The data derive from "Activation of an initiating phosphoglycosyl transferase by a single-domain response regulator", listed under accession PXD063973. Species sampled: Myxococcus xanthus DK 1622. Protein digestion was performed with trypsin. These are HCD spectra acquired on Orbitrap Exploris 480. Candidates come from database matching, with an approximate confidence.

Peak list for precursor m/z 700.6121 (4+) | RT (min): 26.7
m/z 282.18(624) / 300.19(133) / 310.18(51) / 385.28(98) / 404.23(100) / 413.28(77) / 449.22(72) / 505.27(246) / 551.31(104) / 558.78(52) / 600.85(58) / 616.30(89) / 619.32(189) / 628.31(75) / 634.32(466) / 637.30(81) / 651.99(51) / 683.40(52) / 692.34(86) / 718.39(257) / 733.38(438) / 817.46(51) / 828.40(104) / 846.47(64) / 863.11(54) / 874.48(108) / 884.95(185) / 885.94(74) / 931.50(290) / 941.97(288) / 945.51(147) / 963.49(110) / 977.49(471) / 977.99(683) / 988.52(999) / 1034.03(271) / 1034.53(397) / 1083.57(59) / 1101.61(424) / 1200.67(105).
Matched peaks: {"404.23": "y4", "505.27": "y5 +T", "634.32": "y6 +E", "733.38": "y7 +V", "846.47": "y8 +L", "863.11": "y23+++", "828.40": "b14++", "884.95": "b15++ +L", "941.97": "b16++ +N", "628.31": "b16+++", "977.49": "b17++ +A", "651.99": "b17+++", "1034.03": "b18++ +L", "1083.57": "b19++ +V", "977.99": "b17++ 13C", "1034.53": "b18++ 13C"}
Sequences that fit:
1. VLERPEFEGTRPDELNALVETSAAR (90%)
Mods: none
Chemical formula: C120H195N35O42
Theoretical neutral mass: 2798.4199 Da
Precursor mass error: -0.2 ppm
Cleavages seen: 9 of 24
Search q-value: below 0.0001
Probable second peptide in the scan: VTVIGGGVVGLC(cam)AAK (2+), giving b3 300.19, b4 413.28, y4 449.22, y6 619.32, y7 718.39, y8 817.46, y9 874.48, y10 931.50, y11 988.52, y12 1101.61, y13 1200.67